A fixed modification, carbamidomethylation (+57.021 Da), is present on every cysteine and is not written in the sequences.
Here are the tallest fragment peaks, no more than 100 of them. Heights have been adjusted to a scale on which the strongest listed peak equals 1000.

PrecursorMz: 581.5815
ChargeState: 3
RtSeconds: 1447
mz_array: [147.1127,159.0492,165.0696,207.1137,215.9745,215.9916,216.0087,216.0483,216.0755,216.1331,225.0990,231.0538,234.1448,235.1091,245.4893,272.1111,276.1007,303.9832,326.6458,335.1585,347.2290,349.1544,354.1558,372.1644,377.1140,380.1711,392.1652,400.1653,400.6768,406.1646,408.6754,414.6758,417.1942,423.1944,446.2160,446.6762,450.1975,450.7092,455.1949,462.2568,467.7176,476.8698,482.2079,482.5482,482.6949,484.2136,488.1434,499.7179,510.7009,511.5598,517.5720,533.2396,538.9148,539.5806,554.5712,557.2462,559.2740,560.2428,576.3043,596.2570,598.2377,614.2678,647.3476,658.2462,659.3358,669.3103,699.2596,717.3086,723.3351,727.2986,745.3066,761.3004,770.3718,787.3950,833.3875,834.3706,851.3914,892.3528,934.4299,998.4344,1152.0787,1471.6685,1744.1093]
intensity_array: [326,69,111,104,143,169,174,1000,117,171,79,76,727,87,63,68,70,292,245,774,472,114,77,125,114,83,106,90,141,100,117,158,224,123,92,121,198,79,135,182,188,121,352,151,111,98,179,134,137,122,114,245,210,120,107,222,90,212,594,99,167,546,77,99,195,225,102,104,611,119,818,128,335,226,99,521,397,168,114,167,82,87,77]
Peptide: FSHGQGMM[+15.9949]QM[+15.9949]NDLSK, 99%
Molecular formula: C70H111N21O25S3 | Theoretical neutral mass: 1741.7222 Da | Mass error: +0.3 ppm | Cleavages seen: 12 of 14 | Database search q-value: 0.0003 | Protein match: ES1 protein, mitochondrial (es1, Q90257) | Location: 105-119 | Species: Danio rerio | Measured neutral mass: 1741.723 Da
Ion assignments: 147.1127 [y1]; 207.1137 [a2]; 216.1331 [y2-H2O]; 225.0990 [internal SH]; 234.1448 [y2]; 235.1091 [b2]; 276.1007 [internal M[+15.9949]Q]; 347.2290 [y3]; 354.1558 [b3-H2O]; 372.1644 [b3]; 377.1140 [internal M[+15.9949]ND]; 417.1942 [y7-H2O(2+)]; 446.6762 [b8(2+)]; 462.2568 [y4]; 467.7176 [y8-CH4SO(2+)]; 499.7179 [y8(2+)]; 510.7009 [b9(2+)]; 557.2462 [b5]; 559.2740 [y5-NH3]; 576.3043 [y5]; 596.2570 [b6-H2O]; 614.2678 [b6]; 659.3358 [y6-CH4SO]; 717.3086 [a7]; 723.3351 [y6]; 727.2986 [b7-H2O]; 745.3066 [b7]; 787.3950 [y7-CH4SO]; 833.3875 [y7-H2O]; 834.3706 [y7-NH3]; 851.3914 [y7]; 892.3528 [b8]; 934.4299 [y8-CH4SO]; 998.4344 [y8]

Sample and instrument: Origin (species): Danio rerio. Conditions of this sample: material: photoreceptor outer segments (retina); genotype: wild type sibling; time: adult, 5 months; extract: sucrose gradient enriched outer segments. Protease: trypsin. The fragmentation method was HCD, and the measurements were made on Q Exactive HF.